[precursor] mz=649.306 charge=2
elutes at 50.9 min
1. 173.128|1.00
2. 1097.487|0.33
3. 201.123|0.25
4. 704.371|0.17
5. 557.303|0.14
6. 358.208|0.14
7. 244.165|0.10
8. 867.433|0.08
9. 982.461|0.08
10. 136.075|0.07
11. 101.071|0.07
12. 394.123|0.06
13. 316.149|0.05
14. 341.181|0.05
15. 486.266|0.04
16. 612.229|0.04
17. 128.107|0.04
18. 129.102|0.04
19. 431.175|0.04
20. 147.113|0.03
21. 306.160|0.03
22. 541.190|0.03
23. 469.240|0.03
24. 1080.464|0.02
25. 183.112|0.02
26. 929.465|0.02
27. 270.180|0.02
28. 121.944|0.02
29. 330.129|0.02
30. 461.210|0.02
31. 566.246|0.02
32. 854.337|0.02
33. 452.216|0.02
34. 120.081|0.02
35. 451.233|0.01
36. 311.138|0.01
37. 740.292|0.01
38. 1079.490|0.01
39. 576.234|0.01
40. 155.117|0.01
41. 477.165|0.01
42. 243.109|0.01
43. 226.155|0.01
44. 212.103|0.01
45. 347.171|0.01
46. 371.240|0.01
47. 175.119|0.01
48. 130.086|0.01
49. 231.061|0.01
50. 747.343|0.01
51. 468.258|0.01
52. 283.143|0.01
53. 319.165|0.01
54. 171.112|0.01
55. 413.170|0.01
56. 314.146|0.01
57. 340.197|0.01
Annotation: [(147.113, "y1"), (244.165, "y2"), (358.208, "y3"), (486.266, "y4"), (557.303, "y5"), (704.371, "y6"), (867.433, "y7"), (982.461, "y8"), (1097.487, "y9"), (201.123, "b2"), (316.149, "b3"), (431.175, "b4"), (129.102, "y1-H2O"), (130.086, "y1-NH3"), (226.155, "y2-H2O"), (340.197, "y3-H2O"), (341.181, "y3-NH3"), (468.258, "y4-H2O"), (469.240, "y4-NH3"), (1080.464, "y9-NH3"), (183.112, "b2-H2O"), (413.170, "b4-H2O"), (576.234, "b5-H2O"), (173.128, "a2"), (212.103, "int. NP"), (231.061, "int. DD"), (243.109, "int. QN"), (283.143, "int. YF-CO"), (311.138, "int. YF"), (314.146, "int. AQN"), (330.129, "int. VDD"), (347.171, "int. FAQ"), (394.123, "int. DDY"), (461.210, "int. FAQN"), (541.190, "int. DDYF"), (101.071, "Imm-Q"), (120.081, "Imm-F"), (136.075, "Imm-Y")]
Assignment: TVDDYFAQNPK
ID confidence: 99%
Close rivals: none close
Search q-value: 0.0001
Protein: Zn-dependent PLC domain-containing protein (AXG93_3242s1490, A0A176WK08)
Location: 139-149
Species: Marchantia polymorpha
Order not shown by the fragments: T1-V2

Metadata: Source organism: Marchantia polymorpha. The digesting enzyme was trypsin. Spectra were recorded on Q Exactive Plus using HCD fragmentation.